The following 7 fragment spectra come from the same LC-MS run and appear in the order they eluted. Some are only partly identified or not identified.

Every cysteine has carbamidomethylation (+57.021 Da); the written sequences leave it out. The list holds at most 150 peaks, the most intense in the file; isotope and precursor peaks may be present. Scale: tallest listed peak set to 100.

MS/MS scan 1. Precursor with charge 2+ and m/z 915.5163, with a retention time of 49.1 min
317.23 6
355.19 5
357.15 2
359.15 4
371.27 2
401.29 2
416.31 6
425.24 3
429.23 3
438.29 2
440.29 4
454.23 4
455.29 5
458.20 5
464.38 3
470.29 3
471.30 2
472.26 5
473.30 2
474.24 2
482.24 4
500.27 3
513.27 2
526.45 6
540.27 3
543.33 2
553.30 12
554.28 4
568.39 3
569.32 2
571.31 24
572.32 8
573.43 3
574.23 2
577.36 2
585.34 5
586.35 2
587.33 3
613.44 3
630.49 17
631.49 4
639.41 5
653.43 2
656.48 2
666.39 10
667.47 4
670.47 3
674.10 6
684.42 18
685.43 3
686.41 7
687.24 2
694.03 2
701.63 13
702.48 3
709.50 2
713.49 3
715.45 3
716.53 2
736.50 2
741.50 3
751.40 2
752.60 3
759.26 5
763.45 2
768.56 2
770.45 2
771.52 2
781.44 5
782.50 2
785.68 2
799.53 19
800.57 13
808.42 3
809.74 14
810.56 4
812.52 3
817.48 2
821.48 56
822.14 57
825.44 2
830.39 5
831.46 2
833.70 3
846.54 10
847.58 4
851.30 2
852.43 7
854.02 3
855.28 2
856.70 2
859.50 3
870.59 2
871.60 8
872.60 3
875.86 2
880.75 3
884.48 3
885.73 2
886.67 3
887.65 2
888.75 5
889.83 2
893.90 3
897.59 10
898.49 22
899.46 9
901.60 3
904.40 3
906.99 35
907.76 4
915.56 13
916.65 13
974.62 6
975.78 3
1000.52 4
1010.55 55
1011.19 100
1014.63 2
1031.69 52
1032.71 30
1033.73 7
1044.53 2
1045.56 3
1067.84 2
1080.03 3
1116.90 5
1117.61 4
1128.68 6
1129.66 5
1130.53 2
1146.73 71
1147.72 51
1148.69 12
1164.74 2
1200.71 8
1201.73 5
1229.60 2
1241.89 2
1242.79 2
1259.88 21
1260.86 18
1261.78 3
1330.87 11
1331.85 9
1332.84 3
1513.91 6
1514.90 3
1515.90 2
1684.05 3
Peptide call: VLTDAAIN(deam)GKTDTLVGLK (99%)
Modified residues: deamidation on N8 | Precursor mass error: +1.9 ppm | Backbone bonds with an ion: 12 of 17 | Protein's organism: Cutibacterium granulosum | Neutral mass: 1829.018 Da
Annotated peaks:
317.23 y3
401.29 a4
416.31 y4
429.23 b4
482.24 b5-H2O
500.27 b5
553.30 b6-H2O
554.28 b6-H2O M+1
571.31 b6
572.32 b6 M+1
613.44 y6-NH3
630.49 y6
631.49 y6 M+1
656.48 a7
666.39 b7-H2O
667.47 b7-H2O M+1
684.42 b7
685.43 b7 M+1
701.63 y14++
771.52 a8
781.44 b8-H2O
799.53 b8
800.57 b8 M+1
809.74 y16++
846.54 y8
847.58 y8 M+1
906.99 precursor-H2O++
974.62 y9
975.78 y9 M+1
1014.63 y10-NH3
1031.69 y10
1032.71 y10 M+1
1128.68 y11-H2O
1146.73 y11
1147.72 y11 M+1
1200.71 b12
1201.73 b12 M+1
1242.79 y12-NH3
1259.88 y12
1260.86 y12 M+1
1330.87 y13
1331.85 y13 M+1
1513.91 b15
1514.90 b15 M+1
1684.05 b17

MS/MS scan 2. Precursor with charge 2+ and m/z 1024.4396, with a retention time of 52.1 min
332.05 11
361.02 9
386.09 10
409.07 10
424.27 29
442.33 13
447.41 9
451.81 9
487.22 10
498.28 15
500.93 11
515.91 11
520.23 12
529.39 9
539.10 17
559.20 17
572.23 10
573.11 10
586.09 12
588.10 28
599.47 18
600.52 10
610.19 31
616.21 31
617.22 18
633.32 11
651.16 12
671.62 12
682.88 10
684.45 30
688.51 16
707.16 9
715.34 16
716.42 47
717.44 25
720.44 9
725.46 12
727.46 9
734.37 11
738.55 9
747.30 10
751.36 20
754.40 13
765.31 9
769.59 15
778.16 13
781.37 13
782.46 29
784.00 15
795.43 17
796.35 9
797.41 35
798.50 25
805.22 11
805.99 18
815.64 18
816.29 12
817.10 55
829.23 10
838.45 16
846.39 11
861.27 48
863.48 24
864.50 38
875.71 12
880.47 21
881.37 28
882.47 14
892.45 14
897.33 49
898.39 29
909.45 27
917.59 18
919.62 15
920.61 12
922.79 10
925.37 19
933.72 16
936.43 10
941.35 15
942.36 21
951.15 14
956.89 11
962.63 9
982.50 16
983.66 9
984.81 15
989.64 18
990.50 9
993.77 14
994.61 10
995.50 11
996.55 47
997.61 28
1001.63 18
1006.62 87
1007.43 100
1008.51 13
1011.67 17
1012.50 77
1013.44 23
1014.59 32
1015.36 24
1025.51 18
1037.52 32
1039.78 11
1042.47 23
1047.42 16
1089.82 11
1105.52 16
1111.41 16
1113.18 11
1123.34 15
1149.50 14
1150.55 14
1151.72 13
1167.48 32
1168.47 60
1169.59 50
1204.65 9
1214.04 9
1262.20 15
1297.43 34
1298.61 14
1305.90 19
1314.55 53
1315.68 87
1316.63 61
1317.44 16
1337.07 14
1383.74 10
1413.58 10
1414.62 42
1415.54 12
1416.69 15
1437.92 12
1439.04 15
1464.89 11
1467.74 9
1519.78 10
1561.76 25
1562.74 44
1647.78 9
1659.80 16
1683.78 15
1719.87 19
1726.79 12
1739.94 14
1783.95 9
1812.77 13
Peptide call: NVDGTFVM(ox)GVN(deam)DGDYDNAK (95%)
Modified residues: oxidation on M8 and deamidation on N11 | Precursor mass error: +8.3 ppm | Backbone bonds with an ion: 14 of 18 | Protein's organism: Cutibacterium granulosum | Neutral mass: 2046.865 Da
Annotated peaks:
332.05 y3
386.09 b4
447.41 y4
487.22 b5
610.19 y5
616.21 b6-H2O
715.34 b7-H2O
716.42 b7-NH3
717.44 b7-NH3 M+1
725.46 y6
782.46 y7
863.48 b8-NH3
880.47 b8
897.33 y8
898.39 y8 M+1
1012.50 y9
1013.44 y9 M+1
1111.41 y10
1168.47 y11
1169.59 y11 M+1
1315.68 y12
1316.63 y12 M+1
1414.62 y13
1415.54 y13 M+1
1561.76 y14
1719.87 y16
1812.77 b17-H2O

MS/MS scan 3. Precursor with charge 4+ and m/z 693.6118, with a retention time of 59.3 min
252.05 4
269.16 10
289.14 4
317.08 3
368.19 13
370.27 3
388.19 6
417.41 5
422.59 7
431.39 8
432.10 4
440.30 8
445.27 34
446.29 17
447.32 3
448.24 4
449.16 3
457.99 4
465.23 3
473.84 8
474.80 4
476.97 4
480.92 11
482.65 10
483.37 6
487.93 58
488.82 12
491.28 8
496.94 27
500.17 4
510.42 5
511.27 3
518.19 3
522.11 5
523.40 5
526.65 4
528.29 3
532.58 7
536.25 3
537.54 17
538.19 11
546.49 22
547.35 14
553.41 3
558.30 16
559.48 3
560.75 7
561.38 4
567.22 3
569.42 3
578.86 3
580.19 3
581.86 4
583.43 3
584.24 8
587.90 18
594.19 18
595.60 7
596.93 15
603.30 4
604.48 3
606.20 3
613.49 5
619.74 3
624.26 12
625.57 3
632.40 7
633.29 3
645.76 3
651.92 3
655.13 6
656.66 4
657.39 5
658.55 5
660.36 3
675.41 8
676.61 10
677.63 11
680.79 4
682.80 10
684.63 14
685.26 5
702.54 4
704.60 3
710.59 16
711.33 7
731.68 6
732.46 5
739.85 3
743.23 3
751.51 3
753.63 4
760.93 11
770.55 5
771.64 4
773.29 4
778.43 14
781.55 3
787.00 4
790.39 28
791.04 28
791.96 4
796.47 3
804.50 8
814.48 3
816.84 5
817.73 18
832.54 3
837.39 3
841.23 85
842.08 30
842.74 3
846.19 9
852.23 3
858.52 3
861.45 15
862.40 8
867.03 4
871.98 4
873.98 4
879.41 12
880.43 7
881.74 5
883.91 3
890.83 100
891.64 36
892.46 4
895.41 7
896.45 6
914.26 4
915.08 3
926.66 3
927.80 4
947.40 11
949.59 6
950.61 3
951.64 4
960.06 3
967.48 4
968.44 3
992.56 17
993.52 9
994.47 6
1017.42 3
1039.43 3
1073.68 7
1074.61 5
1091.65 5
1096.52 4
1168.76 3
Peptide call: MHVAAGGPGTIVTCN(deam)GSFSISIPLAGKK (75%); else anything else (25%)
Neutral mass: 2770.418 Da
Annotated peaks:
269.16 b2
368.19 b3
440.30 b10++
496.94 b11++
546.49 b12++
567.22 b6
594.19 y17+++
596.93 b13++
613.49 y6
624.26 b7
684.63 y20+++
710.59 y14++
778.43 b9
790.39 y15++
841.23 y16++
861.45 b10-H2O
862.40 b10-H2O M+1
879.41 b10
880.43 b10 M+1
890.83 y17++
926.66 y9
947.40 y18++
992.56 b11
993.52 b11 M+1
1091.65 b12

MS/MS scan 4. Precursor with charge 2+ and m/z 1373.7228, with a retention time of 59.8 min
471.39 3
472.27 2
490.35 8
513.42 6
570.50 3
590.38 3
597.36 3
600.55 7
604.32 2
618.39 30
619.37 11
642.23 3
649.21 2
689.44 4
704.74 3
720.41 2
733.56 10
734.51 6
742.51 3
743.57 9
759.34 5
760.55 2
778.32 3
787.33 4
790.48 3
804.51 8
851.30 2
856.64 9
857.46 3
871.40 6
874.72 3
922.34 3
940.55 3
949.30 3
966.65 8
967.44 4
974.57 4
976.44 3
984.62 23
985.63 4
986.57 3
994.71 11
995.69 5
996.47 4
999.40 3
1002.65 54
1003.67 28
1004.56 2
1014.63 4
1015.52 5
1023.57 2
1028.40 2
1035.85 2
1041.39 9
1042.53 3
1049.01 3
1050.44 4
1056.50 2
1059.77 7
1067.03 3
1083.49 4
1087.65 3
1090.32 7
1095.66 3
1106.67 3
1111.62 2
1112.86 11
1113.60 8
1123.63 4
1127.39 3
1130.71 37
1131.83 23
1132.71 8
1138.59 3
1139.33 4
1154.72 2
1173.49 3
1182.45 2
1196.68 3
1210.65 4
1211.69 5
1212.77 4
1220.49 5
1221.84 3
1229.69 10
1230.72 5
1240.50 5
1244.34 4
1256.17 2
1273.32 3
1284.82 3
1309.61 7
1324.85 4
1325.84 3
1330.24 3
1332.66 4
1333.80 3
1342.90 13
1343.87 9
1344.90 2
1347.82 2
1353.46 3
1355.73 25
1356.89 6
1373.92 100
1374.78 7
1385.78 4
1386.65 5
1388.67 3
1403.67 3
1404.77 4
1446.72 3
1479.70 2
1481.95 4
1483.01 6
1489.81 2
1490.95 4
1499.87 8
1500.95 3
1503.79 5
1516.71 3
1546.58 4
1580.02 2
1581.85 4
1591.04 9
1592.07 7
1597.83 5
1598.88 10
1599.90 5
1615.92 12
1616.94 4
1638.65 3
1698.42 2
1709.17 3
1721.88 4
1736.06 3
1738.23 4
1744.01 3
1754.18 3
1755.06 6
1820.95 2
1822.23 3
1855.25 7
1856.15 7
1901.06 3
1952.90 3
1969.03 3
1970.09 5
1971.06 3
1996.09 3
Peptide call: SYGLLDQNTYTFLVKPTAN(deam)KTEIK selected as M+1 (85%); else anything else (15%)
Modified residues: deamidation on N19 | Backbone bonds with an ion: 11 of 23 | Protein's organism: Cutibacterium granulosum | Neutral mass: 2745.431 Da (M+1 peak)
Annotated peaks:
490.35 y4
600.55 y5-H2O
618.39 y5
619.37 y5 M+1
733.56 y6
734.51 y6 M+1
804.51 y7
974.57 b9-H2O
1002.65 y9
1003.67 y9 M+1
1106.67 y19++
1130.71 y10
1131.83 y10 M+1
1138.59 b10-NH3
1229.69 y11
1230.72 y11 M+1
1324.85 y12-H2O
1342.90 y12
1343.87 y12 M+1
1385.78 b12-H2O
1386.65 b12-NH3
1403.67 b12
1499.87 b13-NH3
1500.95 b13-NH3 M+1
1591.04 y14
1592.07 y14 M+1
1597.83 b14-H2O
1598.88 b14-NH3
1599.90 b14-NH3 M+1
1615.92 b14
1616.94 b14 M+1
1736.06 y15-H2O
1744.01 b15
1855.25 y16
1856.15 y16 M+1
1996.09 b18-NH3

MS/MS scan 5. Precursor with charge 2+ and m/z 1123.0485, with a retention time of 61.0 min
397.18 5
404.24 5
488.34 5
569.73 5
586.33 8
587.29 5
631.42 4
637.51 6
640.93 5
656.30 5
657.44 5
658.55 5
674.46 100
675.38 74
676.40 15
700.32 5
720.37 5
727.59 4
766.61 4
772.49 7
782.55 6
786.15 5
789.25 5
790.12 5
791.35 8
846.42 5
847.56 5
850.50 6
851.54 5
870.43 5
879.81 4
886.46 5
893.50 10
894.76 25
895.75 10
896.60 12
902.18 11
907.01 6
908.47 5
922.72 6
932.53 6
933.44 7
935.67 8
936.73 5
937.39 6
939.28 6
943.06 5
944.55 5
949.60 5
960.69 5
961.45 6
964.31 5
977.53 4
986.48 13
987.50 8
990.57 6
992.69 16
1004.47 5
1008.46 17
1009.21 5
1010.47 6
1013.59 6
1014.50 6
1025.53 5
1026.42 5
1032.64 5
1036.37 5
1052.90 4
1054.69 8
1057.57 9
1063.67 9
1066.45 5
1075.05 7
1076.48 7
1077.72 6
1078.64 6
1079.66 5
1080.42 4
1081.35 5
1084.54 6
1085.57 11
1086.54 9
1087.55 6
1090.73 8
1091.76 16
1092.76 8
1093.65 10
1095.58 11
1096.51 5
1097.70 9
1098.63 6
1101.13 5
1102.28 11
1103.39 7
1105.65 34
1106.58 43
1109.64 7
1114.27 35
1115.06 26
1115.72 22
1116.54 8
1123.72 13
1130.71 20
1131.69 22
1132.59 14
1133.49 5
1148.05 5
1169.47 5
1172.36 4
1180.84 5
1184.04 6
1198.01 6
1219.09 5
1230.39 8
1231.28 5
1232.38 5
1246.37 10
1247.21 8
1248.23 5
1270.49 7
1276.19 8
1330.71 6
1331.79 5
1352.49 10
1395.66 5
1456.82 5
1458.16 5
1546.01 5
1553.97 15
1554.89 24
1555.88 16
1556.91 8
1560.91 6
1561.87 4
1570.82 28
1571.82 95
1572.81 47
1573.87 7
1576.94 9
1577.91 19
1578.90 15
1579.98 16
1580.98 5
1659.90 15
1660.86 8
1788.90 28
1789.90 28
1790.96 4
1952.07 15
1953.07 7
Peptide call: HRYENWVEGLN(deam)GDWLISR (30%); else anything else (70%)
Neutral mass: 2244.082 Da
Annotated peaks:
488.34 y4
586.33 b4
657.44 y5-NH3
674.46 y5
700.32 b5
772.49 y6-NH3
886.46 b6
944.55 y8-NH3
992.69 b16++
1057.57 y9-NH3
1097.70 b8-NH3
1098.63 b8-NH3 M+1
1114.27 precursor-H2O++
1131.69 y10
1132.59 y10 M+1
1456.82 b12
1571.82 b13
1572.81 b13 M+1
1659.90 y14
1660.86 y14 M+1
1788.90 y15
1789.90 y15 M+1
1952.07 y16
1953.07 y16 M+1

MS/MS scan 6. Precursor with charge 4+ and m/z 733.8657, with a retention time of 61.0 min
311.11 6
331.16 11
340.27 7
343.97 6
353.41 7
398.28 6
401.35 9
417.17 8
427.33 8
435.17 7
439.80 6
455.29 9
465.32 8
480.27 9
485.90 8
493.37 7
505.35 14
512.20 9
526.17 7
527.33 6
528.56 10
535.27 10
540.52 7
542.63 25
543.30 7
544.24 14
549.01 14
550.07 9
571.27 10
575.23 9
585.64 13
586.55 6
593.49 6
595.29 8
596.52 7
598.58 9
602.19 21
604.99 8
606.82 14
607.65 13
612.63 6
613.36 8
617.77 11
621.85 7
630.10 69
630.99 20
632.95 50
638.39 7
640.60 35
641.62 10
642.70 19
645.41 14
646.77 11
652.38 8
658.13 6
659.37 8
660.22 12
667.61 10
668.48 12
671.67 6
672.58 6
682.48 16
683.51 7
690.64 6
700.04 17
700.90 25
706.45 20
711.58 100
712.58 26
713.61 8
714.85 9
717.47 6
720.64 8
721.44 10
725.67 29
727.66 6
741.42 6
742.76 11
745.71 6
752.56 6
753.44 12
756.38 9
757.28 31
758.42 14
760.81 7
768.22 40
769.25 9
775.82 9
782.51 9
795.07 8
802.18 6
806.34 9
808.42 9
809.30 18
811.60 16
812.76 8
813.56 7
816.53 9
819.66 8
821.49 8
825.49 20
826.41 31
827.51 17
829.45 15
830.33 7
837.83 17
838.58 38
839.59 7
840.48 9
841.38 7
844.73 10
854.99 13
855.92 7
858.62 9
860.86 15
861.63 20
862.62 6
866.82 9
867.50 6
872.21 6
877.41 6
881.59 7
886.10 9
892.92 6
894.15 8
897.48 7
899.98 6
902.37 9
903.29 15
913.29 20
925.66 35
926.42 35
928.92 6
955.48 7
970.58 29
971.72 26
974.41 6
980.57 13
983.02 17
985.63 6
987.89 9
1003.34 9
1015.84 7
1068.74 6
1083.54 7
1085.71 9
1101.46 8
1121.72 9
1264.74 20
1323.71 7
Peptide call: RLGVIGAN(deam)GMIEADIYGNVNSTHVMGSR (35%); else anything else (65%)
Neutral mass: 2931.434 Da
Annotated peaks:
630.10 y12++
700.04 b14++
711.58 y13++
756.38 b15++ or y21+++
768.22 y14++
782.51 b8
821.49 b9-H2O
825.49 y15++
860.86 y16++
925.66 y17++
926.42 y27+++
970.58 b10
1083.54 b11

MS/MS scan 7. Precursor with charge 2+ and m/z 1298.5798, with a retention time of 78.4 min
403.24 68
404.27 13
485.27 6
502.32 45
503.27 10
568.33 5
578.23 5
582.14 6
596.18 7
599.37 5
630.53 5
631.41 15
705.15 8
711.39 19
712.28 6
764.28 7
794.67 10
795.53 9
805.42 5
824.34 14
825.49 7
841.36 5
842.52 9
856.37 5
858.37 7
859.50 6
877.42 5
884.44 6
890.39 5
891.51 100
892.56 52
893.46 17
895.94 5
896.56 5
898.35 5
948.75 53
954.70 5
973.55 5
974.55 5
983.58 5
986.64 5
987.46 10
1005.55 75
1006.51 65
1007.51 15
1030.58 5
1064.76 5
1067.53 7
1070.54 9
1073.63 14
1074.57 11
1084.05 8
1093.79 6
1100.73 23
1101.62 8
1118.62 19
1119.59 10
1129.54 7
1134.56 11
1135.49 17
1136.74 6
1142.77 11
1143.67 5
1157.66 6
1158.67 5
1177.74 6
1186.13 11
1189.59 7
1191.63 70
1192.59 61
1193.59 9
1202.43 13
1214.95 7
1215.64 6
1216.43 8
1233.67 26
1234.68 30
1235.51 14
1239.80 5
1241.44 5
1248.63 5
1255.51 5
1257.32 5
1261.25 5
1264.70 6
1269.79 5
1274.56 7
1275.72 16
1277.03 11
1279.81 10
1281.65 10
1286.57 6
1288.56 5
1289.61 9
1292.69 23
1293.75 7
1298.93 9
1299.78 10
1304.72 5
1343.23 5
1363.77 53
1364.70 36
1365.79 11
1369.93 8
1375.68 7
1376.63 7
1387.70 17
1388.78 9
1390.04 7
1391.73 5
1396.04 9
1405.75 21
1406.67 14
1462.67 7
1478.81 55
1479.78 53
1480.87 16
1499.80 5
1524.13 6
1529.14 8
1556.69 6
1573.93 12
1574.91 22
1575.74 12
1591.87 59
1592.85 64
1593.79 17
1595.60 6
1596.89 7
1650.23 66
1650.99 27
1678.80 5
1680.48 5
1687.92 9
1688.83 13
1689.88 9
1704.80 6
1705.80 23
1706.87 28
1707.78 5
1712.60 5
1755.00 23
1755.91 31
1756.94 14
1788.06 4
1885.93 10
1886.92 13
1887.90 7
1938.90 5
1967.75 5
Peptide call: YGN(deam)LFDMYLDATGENPYEVPMR (90%)
Modified residues: deamidation on N3 | Precursor mass error: +5.9 ppm | Backbone bonds with an ion: 12 of 21 | Protein's organism: Cutibacterium granulosum | Neutral mass: 2595.145 Da
Annotated peaks:
403.24 y3
404.27 y3 M+1
485.27 y4-NH3
502.32 y4
503.27 y4 M+1
568.33 a5
631.41 y5
711.39 b6
712.28 b6 M+1
824.34 b7-H2O
842.52 b7
891.51 y7
892.56 y7 M+1
987.46 b8-H2O
1005.55 y8 or b8
1100.73 b9-H2O
1118.62 b9
1119.59 b9 M+1
1134.56 y9
1191.63 y10
1192.59 y10 M+1
1215.64 b10-H2O
1233.67 b10
1275.72 y11-NH3
1286.57 b11-H2O
1289.61 precursor-H2O++
1292.69 y11
1293.75 y11 M+1
1304.72 b11
1363.77 y12
1364.70 y12 M+1
1387.70 b12-H2O
1388.78 b12-H2O M+1
1405.75 b12
1406.67 b12 M+1
1462.67 b13
1478.81 y13
1479.78 y13 M+1
1591.87 y14
1592.85 y14 M+1
1688.83 b15-NH3
1689.88 b15-NH3 M+1
1705.80 b15
1706.87 b15 M+1
1755.00 y15
1755.91 y15 M+1
1885.93 y16
1886.92 y16 M+1

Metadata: Species: Cutibacterium granulosum DSM 20700. The sample was digested using trypsin. How were the spectra acquired? On Orbitrap Fusion Lumos, using CID. MS2 resolution: low (0.5 m/z tolerance).